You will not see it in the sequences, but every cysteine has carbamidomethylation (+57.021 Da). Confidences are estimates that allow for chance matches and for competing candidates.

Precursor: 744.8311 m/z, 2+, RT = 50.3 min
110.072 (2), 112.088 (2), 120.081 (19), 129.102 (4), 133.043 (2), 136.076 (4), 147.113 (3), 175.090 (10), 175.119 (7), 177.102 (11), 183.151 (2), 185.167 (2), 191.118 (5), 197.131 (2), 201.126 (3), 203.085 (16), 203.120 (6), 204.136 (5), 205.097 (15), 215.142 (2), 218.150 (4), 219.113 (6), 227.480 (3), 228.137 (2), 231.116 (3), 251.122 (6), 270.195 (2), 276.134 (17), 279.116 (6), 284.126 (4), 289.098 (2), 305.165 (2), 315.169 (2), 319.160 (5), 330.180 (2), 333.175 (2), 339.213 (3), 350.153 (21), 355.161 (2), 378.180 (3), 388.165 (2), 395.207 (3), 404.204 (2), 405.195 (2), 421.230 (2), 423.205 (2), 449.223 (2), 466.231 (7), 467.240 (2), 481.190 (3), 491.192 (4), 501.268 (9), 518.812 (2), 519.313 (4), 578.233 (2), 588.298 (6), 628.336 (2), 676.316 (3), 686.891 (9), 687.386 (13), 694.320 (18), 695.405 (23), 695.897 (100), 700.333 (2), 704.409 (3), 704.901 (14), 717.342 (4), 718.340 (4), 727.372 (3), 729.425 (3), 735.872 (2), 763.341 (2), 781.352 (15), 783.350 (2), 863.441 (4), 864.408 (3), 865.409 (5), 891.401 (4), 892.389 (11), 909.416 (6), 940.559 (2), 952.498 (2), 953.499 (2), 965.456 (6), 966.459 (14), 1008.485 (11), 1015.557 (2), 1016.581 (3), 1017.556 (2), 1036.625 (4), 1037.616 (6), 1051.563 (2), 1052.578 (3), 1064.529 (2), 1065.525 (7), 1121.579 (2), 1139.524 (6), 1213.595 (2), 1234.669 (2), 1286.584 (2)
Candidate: MAFMVQSPMFDGK, 90%
Modifications: none | Formula: C66H101N15O18S3 | Mass error: -9.0 ppm | Explained intensity: 30% | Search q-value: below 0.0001 | Species: Bos taurus | Neutral mass: 1487.648 Da | Order not shown by the fragments: M1-A2
Fragment ions: {"147.11": "y1", "204.14": "y2", "319.16": "y3", "466.23": "y4", "694.32": "y6", "781.35": "y7", "909.42": "y8", "1008.49": "y9", "1139.52": "y10", "1286.58": "y11", "203.09": "b2", "350.15": "b3", "481.19": "b4", "892.39": "b8", "129.10": "y1-H2O", "676.32": "y6-H2O", "763.34": "y7-H2O", "891.40": "y8-H2O", "175.09": "a2", "864.41": "a8", "315.17": "int(VQS)", "449.22": "int(AFMV)", "491.19": "int(PMFD)", "120.08": "immonium F"}

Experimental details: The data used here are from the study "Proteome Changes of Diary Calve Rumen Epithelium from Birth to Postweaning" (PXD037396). Sample organism: Bos taurus. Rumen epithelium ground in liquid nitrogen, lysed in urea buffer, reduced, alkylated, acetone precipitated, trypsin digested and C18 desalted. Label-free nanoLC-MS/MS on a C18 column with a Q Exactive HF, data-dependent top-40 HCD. Conditions of this sample: strain: Holstein; material: rumen epithelium. Enzyme: trypsin. Acquisition: HCD on Q Exactive HF.